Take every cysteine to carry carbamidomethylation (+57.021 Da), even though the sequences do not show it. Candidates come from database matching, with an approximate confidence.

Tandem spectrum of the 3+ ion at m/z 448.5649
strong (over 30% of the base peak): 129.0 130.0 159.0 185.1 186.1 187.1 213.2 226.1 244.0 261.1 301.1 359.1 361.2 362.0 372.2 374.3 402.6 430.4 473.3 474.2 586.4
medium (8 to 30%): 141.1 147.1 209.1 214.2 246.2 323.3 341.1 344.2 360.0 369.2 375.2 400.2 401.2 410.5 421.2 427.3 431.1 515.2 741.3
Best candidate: DANVDDQIVLNK (secure, 99%)
Elemental formula: C56H94N16O22 | Monoisotopic mass: 1342.6729 Da | Explained intensity: 43% | Bonds covered: 8 of 11 | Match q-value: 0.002 | Precursor neutral mass: 1342.673 Da
Ions assigned:
147.1	y1
159.0	a2
261.1	y2
301.1	b3
374.3	y3
375.2	y3 isotope
400.2	b4
427.3	b8-18(2+)
473.3	y4
474.2	y4 isotope
515.2	b5
586.4	y5
741.3	b7-17

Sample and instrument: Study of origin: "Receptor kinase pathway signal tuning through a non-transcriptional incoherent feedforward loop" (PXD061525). Sample organism: Arabidopsis thaliana. Sample conditions: treatment: CLE45 peptide; material: roots; dose: 20 nM; time: 3 h treatment; extract: anti-GFP immunoprecipitate, gel lane 15-250 kDa. Peptides were generated by digestion with trypsin. Spectra were acquired on Orbitrap Fusion. Fragment masses are of low resolution, good to about 0.5 m/z.